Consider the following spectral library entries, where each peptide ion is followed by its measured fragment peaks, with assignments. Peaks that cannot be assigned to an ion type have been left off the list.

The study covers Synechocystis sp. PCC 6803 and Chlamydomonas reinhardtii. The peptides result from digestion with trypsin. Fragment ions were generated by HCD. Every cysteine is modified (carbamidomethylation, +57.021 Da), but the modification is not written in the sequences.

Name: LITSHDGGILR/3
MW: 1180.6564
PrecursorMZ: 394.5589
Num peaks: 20
161.092 6 int. TS-CO
175.119 25 y1
189.088 6 int. TS
199.180 75 a2
225.098 15 int. SH
227.176 13 b2
253.092 12 int. HD
308.134 6 int. TSH-H2O
326.144 7 int. TSH
375.204 9 y7-H2O²⁺
384.211 100 y7²⁺
418.722 11 y8-H2O²⁺
427.726 33 y8²⁺
441.172 8 int. TSHD
469.244 9 y9-H2O²⁺
478.250 40 y9²⁺
515.328 47 y5
630.355 96 y6
767.414 20 y7
854.450 20 y8
P(correct): 99%

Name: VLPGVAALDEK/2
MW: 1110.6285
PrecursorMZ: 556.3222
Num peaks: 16
155.081 39 int. PG
185.164 58 a2
213.160 22 b2
254.150 21 int. PGV
258.144 14 y2-H2O
276.155 28 y2
325.186 19 int. PGVA
391.182 10 y3
396.224 16 int. PGVAA
450.244 100 y9²⁺
504.263 12 y4
575.301 19 y5
646.339 44 y6
745.408 25 y7
802.427 59 y8
899.479 59 y9
P(correct): 99%

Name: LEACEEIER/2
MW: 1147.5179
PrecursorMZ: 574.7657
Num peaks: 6
175.119 21 y1
215.139 32 a2
243.133 31 b2
675.330 32 y5
835.365 32 y6
906.394 100 y7
P(correct): 99%

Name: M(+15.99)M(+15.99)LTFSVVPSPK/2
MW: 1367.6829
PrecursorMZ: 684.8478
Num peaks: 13
129.102 19 y1-H2O
231.080 35 b2-CH4SO
244.165 100 y2
295.077 66 b2
313.187 19 y3-H2O
344.165 25 b3-CH4SO
408.160 25 b3
410.242 25 y4-H2O
428.250 94 y4
527.319 32 y5
860.488 53 y8
961.534 67 y9
1074.610 26 y10
P(correct): 99%